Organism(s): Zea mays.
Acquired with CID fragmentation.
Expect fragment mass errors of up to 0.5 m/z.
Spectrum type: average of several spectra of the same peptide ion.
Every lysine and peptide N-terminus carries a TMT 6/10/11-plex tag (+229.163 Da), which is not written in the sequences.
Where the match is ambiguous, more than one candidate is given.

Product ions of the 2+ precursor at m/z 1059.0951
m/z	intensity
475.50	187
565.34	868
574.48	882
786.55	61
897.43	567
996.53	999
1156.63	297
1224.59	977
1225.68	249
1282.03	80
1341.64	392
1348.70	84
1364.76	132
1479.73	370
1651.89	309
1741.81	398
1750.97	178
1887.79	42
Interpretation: HVVFGQVVEGM(+15.99)DVVK
Estimated confidence: secure
Other candidates: none close
Modified residues: oxidation on M11 | Monoisotopic mass: 2116.1756 Da | Intensity explained: 82% | Order not fixed by the main ion series: F4-G5, V8-E9, M11-D12
Annotated peaks: 475.50 [y2]; 565.34 [b3]; 574.48 [y3]; 897.43 [b6]; 996.53 [b7]; 1224.59 [b9]; 1225.68 [b9 iso1]; 1282.03 [b10]; 1348.70 [y10]; 1651.89 [y13]; 1741.81 [b14]; 1750.97 [y14]